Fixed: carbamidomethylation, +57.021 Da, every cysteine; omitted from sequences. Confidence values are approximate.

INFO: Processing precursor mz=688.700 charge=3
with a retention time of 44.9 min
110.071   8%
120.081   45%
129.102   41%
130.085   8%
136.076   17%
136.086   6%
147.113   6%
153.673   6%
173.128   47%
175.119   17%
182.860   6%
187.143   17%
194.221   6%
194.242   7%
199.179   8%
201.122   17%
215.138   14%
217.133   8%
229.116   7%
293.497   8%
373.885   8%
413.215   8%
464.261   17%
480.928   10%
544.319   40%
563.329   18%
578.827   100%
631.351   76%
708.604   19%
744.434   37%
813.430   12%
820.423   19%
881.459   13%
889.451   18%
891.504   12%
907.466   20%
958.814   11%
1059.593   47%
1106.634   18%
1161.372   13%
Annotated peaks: [(110.07, "imm. H"), (120.08, "imm. F"), (173.13, "internal LS-CO"), (175.12, "y1"), (201.12, "internal LS"), (413.22, "internal PPAF"), (464.26, "b4"), (544.32, "y5"), (563.33, "b5"), (578.83, "y11++"), (631.35, "y6"), (744.43, "y7"), (820.42, "b7"), (889.45, "b8-H2O"), (891.50, "y8"), (907.47, "b8"), (1059.59, "y10")]
Candidate peptides: {"VQHVVQESPPAFLSGLAQR isolated at M+1": "probable, 90%"}
Modifications: none | Elemental formula: C92H147N27O27 | Monoisotopic mass: 2062.0960 Da | Backbone bonds with an ion: 10 of 18 | Protein: General transcription and DNA repair factor IIH helicase subunit XPD (ERCC2, P18074) | Residues: 346-364 | Species: Homo sapiens | Measured neutral mass: 2063.078 Da (M+1 peak) | Order not shown by the fragments: V1-V4, Q6-E7, P10-A11, G15-Q18

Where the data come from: The analysed material came from Homo sapiens. enzyme=trypsin. Fragmentation was carried out by HCD.